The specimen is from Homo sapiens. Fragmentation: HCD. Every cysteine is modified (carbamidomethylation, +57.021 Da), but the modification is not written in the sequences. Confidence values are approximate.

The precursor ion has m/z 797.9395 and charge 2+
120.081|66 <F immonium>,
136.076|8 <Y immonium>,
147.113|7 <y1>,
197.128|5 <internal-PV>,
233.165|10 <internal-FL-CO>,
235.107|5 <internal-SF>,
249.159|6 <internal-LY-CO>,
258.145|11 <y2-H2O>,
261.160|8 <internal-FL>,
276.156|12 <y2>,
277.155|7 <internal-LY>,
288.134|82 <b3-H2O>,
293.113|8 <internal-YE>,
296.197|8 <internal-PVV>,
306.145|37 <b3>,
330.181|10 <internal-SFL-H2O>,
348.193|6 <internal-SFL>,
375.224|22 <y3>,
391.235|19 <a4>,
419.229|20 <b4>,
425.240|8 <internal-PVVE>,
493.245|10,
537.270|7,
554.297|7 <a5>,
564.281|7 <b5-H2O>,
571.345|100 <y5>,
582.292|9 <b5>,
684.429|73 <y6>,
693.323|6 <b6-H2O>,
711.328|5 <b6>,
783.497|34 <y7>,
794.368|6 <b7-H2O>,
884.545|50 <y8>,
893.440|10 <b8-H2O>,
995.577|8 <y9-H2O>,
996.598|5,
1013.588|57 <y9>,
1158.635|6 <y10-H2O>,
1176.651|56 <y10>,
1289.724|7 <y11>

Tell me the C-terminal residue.
Lysine [K].

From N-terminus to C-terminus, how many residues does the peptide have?
14 residues.

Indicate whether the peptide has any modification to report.
Modifications to report: none.

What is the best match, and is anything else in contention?
ASFLYETVLPVVEK (confidence 99%)

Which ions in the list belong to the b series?
b3, b4, b5 and b6.

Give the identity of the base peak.
Peak at m/z 571.345, assigned y5: the last 5 residues (PVVEK), charge 1+.